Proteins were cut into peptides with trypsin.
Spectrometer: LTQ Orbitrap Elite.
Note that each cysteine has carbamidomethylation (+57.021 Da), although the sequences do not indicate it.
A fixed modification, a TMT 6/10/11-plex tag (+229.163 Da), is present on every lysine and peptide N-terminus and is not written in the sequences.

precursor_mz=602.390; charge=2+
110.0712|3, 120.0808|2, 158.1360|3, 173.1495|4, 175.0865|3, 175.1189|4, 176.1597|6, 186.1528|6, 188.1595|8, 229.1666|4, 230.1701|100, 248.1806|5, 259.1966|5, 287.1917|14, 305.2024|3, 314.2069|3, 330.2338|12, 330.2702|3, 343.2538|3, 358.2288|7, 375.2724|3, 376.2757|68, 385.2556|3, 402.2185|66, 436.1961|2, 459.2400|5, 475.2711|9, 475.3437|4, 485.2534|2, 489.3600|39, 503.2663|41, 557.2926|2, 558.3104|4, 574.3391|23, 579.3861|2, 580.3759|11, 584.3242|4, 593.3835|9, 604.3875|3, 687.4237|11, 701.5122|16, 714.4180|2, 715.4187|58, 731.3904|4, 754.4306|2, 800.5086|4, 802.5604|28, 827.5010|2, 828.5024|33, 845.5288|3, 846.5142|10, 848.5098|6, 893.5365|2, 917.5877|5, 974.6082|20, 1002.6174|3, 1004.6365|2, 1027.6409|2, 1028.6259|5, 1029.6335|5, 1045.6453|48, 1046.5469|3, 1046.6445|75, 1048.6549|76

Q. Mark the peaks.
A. {"376.28": "y1 +K", "489.36": "y2 +L", "701.51": "y4 +VL", "802.56": "y5 +T", "917.59": "y6 +D", "287.19": "b1 +G", "402.22": "b2 +D", "503.27": "b3 +T", "715.42": "b5 +VL", "828.50": "b6 +L", "485.25": "b3-H2O", "584.32": "b4-H2O", "259.20": "a1", "475.27": "a3", "687.42": "a5", "800.51": "a6", "593.38": "parent-H2O++", "314.21": "int(TVL)", "230.17": "whole tag"}

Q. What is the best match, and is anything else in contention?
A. GDTVLLK
Reliability: 98%

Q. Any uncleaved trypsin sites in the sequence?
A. No missed cleavages.

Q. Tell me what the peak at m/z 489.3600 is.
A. Ion: y2. m/z: 489.3600. Corresponds to the last 2 residues (LK), charge 1+.

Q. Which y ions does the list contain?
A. y1, y2, y4, y5 and y6.